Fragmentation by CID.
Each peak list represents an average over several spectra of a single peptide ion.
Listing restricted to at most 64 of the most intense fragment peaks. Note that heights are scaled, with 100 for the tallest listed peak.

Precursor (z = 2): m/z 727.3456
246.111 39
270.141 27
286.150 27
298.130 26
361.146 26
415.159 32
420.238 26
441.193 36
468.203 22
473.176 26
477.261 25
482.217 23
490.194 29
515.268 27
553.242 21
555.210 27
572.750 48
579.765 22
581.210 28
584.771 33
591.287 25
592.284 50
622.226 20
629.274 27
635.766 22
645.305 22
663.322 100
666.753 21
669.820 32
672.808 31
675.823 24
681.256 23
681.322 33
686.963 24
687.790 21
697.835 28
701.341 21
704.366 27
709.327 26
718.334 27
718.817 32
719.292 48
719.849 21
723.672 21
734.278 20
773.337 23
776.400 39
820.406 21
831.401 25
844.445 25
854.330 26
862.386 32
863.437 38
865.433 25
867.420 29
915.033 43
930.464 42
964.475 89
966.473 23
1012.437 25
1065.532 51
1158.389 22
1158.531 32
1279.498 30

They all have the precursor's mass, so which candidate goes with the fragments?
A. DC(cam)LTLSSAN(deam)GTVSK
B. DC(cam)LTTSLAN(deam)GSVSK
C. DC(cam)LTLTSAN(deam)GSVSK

B
The b and y ions that match come to 4 for A, 11 for B and 9 for C.

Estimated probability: 0.99
Peak labels: 361.15 is a3 | 420.24 is y4 | 477.26 is y5 | 490.19 is b4 | 592.28 is y6 | 645.31 is y7-18 | 663.32 is y7 | 669.82 is y13^2+ | 718.33 is parent-18^2+ | 718.82 is parent-17^2+ | 773.34 is b7-18 | 776.40 is y8 | 862.39 is b8 | 863.44 is y9 | 964.48 is y10 | 1065.53 is y11